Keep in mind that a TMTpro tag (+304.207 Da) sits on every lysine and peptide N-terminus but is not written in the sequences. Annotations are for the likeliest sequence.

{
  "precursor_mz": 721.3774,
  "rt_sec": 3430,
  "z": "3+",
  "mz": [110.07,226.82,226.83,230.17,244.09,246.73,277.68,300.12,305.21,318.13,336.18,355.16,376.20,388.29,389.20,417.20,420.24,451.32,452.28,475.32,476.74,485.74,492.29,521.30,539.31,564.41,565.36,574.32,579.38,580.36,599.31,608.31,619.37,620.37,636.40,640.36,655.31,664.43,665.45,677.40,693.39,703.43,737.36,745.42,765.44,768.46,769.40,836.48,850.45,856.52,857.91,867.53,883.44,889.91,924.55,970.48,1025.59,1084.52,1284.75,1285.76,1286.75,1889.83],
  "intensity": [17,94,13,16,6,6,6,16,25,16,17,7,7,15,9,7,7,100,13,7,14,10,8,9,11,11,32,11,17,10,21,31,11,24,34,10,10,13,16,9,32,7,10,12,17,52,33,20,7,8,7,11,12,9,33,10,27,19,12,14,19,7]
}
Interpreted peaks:
* 300.12 = internal STE-H2O
* 305.21 = whole tag
* 318.13 = internal STE
* 451.32 = y1
* 452.28 = b1
* 521.30 = b2-H2O
* 539.31 = b2
* 565.36 = y2
* 619.37 = y3-NH3
* 636.40 = y3
* 640.36 = b3
* 765.44 = y4
* 769.40 = b4
* 836.48 = y5
* 883.44 = b5
* 970.48 = b6
* 1084.52 = b7
Matches:
- FSTENSNLEAEANK | confident, 99%
Mods: only the fixed ones
Chemical formula: C80[13C]14H150N20[15N]4O33
Theoretical neutral mass: 2161.1148 Da
Precursor mass error: -2.1 ppm
Share of listed intensity explained: 36%
Bond coverage: 12 of 13
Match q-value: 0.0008
Stretches of unproven order: L8-E9

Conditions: Origin (species): Bdellovibrio bacteriovorus HD100. Peptides were produced with trypsin as the protease. Source instrument: Orbitrap Fusion Lumos.